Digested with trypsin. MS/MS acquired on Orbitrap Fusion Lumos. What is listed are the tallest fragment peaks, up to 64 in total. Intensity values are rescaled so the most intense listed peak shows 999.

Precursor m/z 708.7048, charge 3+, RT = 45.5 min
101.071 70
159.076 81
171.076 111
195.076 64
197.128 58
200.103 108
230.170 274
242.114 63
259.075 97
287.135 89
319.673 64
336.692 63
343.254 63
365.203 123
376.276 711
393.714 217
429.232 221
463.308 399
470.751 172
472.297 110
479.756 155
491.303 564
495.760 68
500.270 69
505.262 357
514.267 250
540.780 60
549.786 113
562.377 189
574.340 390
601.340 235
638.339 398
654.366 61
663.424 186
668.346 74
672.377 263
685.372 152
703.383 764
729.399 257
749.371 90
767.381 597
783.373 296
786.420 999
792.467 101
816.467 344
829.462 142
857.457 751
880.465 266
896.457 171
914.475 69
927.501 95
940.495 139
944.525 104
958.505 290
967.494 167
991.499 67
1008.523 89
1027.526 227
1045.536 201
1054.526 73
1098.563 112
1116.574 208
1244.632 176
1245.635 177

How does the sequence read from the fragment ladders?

The neutral mass is 2123.093 Da for the 3+ precursor at m/z 708.7048.

The y-ion series, read from the C-terminus, with a start of 19.018 (water plus a proton):
y1 376.276: +357.258 = K(+229.16)
y2 491.303: +115.027 = a mass that would fit D
y3 638.339: +147.036 = M(+15.99)
y4 767.381: +129.042 = E
y5 880.465: +113.084 = L/I
y6 1008.523: +128.058 = Q
The gap from the last y ion to the whole peptide (MH+) is 1115.58, which corresponds to an unassigned stretch

b ladder as read from the N-terminus, with a proton (1.007) as the base:
b1 343.254: +342.247 = L/I with the terminal +229.16
b2 472.297: +129.043 = E
b3 601.340: +129.043 = E
b4 672.377: +71.037 = A
b5 729.399: +57.022 = G
b6 786.420: +57.021 = G
b7 857.457: +71.037 = A
b8 958.505: +101.048 = T
b9 1045.536: +87.031 = S
b10 1116.574: +71.038 = A
b11 1244.632: +128.058 = Q

That gives (+229.16)-LEEAGGATSAQLEM(+15.99)[115.027]K(+229.16); these steps do not settle the rest. Each L may be isoleucine.

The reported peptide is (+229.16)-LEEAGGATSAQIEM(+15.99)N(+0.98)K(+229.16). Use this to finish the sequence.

N(+0.98) accounts for the 115.027 gap (calc. 115.027).
Its calculated mass is 2123.082 Da, and the precursor gives 2123.093.

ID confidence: very high
Peak labels:
ion	m/z
Q immonium	101.071
internal-SA	159.076
internal-AQ	200.103
tag ion	230.170
internal-SAQ	287.135
y3++	319.673
b1	343.254
y1	376.276
b2	472.297
y2	491.303
y6-H2O++	495.760
y3-CH4SO	574.340
b3	601.340
y3	638.339
b4-H2O	654.366
b4	672.377
y4-CH4SO	703.383
b5	729.399
y4-H2O	749.371
y4	767.381
b6	786.420
y5-CH4SO	816.467
a7	829.462
b7	857.457
y5	880.465
b8-H2O	940.495
y6-CH4SO	944.525
b8	958.505
y6-NH3	991.499
y6	1008.523
b9-H2O	1027.526
b9	1045.536
b10-H2O	1098.563
b10	1116.574
b11	1244.632
b11 M+1	1245.635